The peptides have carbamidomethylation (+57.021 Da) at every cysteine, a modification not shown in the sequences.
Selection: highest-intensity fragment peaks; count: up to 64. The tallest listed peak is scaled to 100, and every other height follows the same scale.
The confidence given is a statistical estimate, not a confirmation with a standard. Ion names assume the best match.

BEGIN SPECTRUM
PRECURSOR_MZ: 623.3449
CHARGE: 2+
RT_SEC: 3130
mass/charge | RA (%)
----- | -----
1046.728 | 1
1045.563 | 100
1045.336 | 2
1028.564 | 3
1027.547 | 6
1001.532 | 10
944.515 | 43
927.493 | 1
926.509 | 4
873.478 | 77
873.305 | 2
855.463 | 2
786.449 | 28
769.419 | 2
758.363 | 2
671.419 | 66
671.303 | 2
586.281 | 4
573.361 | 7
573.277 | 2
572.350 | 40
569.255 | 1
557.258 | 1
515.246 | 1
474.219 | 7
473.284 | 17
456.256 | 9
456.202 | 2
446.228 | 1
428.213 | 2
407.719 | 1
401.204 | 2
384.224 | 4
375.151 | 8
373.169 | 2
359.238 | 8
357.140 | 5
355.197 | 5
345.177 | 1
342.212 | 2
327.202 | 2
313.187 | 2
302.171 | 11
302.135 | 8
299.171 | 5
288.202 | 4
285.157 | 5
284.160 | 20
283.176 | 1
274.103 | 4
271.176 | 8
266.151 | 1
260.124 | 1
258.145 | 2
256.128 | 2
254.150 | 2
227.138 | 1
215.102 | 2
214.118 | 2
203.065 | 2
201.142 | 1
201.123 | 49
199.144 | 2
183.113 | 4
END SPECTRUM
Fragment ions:
288.202: y2+
359.238: y3+
473.284: y4+
572.350: y5+
671.419: y6+
786.449: y7+
873.478: y8+
944.515: y9+
1045.563: y10+
201.123: b2+
302.171: b3+
271.176: y2-NH3+
342.212: y3-NH3+
456.256: y4-NH3+
769.419: y7-NH3+
855.463: y8-H2O+
926.509: y9-H2O+
927.493: y9-NH3+
1027.547: y10-H2O+
183.113: b2-H2O+
284.160: b3-H2O+
355.197: b4-H2O+
557.258: b6-H2O+
199.144: int VV
203.065: int SD
214.118: int VN
215.102: int DV
260.124: int TAS
274.103: int ASD
285.157: int VNA
299.171: int NAL
302.135: int SDV
313.187: int VVN
373.169: int ASDV
375.151: int TASD
384.224: int VVNA
401.204: int SDVV
428.213: int DVVN
Top hit: TVTASDVVNALR
Confidence: 99%
Next best: none found
Molecular formula: C52H92N16O19 | Share of listed intensity explained: 89% | Bonds covered: 9 of 11 | Observed mass: 1244.675 Da | Residues whose order the peaks leave open: T1-V2, L11-R12

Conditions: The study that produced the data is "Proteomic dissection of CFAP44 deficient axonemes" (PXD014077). Biological source: Leishmania mexicana MHOM/GT/2001/U1103. Conditions of this sample: strain: MHOM/GT/2001/U1103 Cas9 T7; material: flagellar skeletons (axonemes) of promastigotes; genotype: parental (Cas9 T7); extract: detergent- and salt-insoluble flagellar skeleton fraction. Digestion protease: trypsin. The mass spectrometer used was Q Exactive, with HCD as the fragmentation method.